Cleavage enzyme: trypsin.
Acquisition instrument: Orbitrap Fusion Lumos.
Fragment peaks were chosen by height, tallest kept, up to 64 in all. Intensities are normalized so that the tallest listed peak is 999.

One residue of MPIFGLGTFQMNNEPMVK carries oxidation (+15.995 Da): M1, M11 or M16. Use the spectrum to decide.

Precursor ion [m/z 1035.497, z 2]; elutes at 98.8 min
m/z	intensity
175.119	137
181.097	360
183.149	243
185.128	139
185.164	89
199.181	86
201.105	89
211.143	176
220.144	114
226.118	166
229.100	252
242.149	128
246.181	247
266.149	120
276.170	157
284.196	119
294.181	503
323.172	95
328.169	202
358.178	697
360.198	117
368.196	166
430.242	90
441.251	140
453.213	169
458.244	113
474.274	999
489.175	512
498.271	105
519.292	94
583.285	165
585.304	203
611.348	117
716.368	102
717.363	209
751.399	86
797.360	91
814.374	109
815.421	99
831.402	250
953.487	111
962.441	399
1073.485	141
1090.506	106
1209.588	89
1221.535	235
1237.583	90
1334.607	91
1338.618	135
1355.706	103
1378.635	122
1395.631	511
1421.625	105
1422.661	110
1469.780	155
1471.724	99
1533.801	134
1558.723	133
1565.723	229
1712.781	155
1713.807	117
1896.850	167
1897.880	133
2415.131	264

For b3 at 358.178, y8 at 962.441 and y12 at 1395.631, M1 gives a match and placement on M11 gives none. Ion evidence (b3 at 358.178, y4 at 474.274 and y12 at 1395.631) fits M1, not M16. With the modification at M1, the peptide reads M[Oxidation]PIFGLGTFQMNNEPMVK.

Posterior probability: 99%
Interpreted peaks:
b2-CH4SO: 181.097
internal-PI-CO: 183.149
internal-PM-CO: 201.105
internal-PI: 211.143
internal-PM: 229.100
y2: 246.181
b3-CH4SO: 294.181
internal-PMV: 328.169
b3: 358.178
y3-NH3: 360.198
b4-CH4SO: 441.251
y4: 474.274
internal-MNNE: 489.175
b5-CH4SO: 498.271
y5-H2O: 585.304
y6: 717.363
y7-NH3: 814.374
b8-H2O: 815.421
y7: 831.402
y8: 962.441
y9-NH3: 1073.485
y9: 1090.506
y10: 1237.583
y11: 1338.618
y12-NH3: 1378.635
y12: 1395.631
y14: 1565.723
y15: 1712.781